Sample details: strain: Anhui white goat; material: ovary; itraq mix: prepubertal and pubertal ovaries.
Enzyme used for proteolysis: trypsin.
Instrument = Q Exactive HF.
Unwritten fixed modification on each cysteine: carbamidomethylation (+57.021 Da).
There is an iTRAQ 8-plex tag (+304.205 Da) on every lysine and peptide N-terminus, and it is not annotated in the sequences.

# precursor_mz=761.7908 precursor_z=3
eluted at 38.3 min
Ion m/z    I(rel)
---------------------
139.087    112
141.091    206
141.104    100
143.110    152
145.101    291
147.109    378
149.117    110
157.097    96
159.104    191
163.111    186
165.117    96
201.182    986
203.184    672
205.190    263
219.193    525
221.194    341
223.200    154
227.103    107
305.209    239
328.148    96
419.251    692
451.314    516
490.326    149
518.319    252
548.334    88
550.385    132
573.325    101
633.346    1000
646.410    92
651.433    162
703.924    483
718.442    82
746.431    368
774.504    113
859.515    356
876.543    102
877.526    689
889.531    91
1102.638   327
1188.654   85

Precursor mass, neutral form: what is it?
Take the m/z, subtract 1.00728, multiply what remains by 3, and you get 2282.351 Da.

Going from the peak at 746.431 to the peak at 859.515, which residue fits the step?
Observed 113.084, residue mass 113.084, matched to leucine or isoleucine (L/I).

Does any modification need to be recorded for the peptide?
No modification to report.

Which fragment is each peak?
b(3) = 633.346; b(1) = 419.251; y(5) = 877.526; y(1) = 451.314; b(7)++ = 703.924; b(4) = 746.431; b(5) = 859.515; b(2) = 518.319; cleaved tag = 305.209; y(3) = 651.433; a(2) = 490.326; y(2) = 550.385; int. DILK = 774.504; int. PE = 227.103; int. PET = 328.148; b(6)++ = 646.410; int. KD = 548.334; a(4) = 718.442

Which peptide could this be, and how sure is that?
NVDILKDPETVK
Estimated confidence: 99%

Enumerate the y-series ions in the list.
y1, y2, y3 and y5.